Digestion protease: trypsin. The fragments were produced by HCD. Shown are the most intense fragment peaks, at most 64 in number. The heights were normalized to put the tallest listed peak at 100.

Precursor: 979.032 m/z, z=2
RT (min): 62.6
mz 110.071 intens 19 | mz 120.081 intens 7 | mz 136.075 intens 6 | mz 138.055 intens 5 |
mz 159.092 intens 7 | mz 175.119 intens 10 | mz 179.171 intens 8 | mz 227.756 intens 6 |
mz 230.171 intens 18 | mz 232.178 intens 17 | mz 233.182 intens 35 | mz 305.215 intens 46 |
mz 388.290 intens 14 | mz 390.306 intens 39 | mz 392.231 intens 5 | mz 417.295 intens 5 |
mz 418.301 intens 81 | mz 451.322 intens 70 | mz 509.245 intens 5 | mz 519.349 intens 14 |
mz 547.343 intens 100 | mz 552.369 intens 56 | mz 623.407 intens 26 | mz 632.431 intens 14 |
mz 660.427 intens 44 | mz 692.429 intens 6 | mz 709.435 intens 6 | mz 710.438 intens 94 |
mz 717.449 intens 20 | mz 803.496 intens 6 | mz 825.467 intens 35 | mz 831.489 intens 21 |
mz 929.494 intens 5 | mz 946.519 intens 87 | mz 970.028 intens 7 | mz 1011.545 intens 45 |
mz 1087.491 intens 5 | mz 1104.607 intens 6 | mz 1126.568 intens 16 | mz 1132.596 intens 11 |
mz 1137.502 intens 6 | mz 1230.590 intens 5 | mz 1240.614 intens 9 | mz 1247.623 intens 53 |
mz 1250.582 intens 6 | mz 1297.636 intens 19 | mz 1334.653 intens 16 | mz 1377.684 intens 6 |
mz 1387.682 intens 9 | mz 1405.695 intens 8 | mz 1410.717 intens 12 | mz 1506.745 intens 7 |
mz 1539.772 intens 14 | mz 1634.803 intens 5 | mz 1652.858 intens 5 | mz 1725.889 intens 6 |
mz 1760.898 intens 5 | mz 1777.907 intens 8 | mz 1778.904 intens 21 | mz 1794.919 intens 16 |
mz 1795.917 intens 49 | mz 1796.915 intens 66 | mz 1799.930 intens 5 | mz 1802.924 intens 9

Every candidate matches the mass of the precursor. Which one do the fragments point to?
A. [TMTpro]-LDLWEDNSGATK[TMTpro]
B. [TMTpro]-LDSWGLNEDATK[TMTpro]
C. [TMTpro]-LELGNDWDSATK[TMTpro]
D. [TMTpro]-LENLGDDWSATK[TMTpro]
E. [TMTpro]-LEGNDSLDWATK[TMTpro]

The answer is C, [TMTpro]-LELGNDWDSATK[TMTpro].

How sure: 0.99
Annotation:
| m/z | ion |
|---|---|
| 451.322 | y1 |
| 552.369 | y2 |
| 623.407 | y3 |
| 710.438 | y4 |
| 825.467 | y5 |
| 1011.545 | y6 |
| 1126.568 | y7 |
| 1240.614 | y8 |
| 1297.636 | y9 |
| 1410.717 | y10 |
| 1539.772 | y11 |
| 418.301 | b1 |
| 547.343 | b2 |
| 660.427 | b3 |
| 717.449 | b4 |
| 831.489 | b5 |
| 946.519 | b6 |
| 1132.596 | b7 |
| 1247.623 | b8 |
| 1334.653 | b9 |
| 1405.695 | b10 |
| 1506.745 | b11 |
| 692.429 | y4-18 |
| 929.494 | b6-17 |
| 1230.590 | b8-17 |
| 1387.682 | b10-18 |
| 390.306 | a1 |
| 519.349 | a2 |
| 632.431 | a3 |
| 803.496 | a5 |
| 1104.607 | a7 |
| 970.028 | prec-18^2 |
| 159.092 | immonium W |
| 305.215 | tag ion |